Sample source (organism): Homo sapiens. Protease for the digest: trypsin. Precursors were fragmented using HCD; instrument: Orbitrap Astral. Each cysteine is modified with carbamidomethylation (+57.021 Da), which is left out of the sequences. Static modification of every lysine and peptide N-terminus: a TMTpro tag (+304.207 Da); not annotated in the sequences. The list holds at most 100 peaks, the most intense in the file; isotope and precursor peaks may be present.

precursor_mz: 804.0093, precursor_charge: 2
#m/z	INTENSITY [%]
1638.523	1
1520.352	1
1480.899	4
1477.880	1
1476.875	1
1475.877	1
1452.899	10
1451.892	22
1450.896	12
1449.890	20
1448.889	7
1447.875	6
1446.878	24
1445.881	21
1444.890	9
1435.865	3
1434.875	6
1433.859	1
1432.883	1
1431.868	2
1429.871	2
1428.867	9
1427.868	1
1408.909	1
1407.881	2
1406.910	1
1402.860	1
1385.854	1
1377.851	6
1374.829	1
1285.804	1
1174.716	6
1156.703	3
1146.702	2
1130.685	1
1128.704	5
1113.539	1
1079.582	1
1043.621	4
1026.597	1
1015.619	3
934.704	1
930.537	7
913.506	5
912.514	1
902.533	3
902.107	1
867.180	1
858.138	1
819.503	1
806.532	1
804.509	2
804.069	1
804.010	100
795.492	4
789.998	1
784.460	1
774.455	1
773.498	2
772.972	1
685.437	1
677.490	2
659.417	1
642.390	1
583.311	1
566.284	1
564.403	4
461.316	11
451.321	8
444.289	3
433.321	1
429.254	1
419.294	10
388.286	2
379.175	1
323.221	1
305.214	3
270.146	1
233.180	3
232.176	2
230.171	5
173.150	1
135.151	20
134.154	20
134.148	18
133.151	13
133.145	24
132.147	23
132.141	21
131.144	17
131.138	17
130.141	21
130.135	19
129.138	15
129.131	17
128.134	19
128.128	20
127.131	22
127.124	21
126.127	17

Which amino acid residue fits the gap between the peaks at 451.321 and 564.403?
A difference of 113.082 is observed; it matches leucine or isoleucine (L/I), residue mass 113.084.

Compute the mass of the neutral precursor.
1606.004 Da, obtained as 2 × (m/z − 1.00728).

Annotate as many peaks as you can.
126.127: reporter ion
127.124: reporter ion
127.131: reporter ion
128.128: reporter ion
128.134: reporter ion
129.131: reporter ion
129.138: reporter ion
130.135: reporter ion
130.141: reporter ion
131.138: reporter ion
131.144: reporter ion
132.141: reporter ion
132.147: reporter ion
133.145: reporter ion
133.151: reporter ion
134.148: reporter ion
134.154: reporter ion
135.151: reporter ion
270.146: PTA internal
305.214: cleaved tag
433.321: a1
451.321: y1
461.316: b1
564.403: y2
583.311: PTAAEL internal
642.390: b3-NH3
659.417: b3
677.490: y3
784.460: b5-NH3
795.492: precursor-NH3 2+
804.010: precursor 2+
804.509: precursor 2+ isotope
806.532: y4
912.514: b6-H2O
913.506: b6-NH3
930.537: b6
1015.619: a7
1026.597: b7-NH3
1043.621: b7
1128.704: y8-H2O
1146.702: y8
1156.703: b8

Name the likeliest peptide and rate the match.
RPTAAELLK (99%)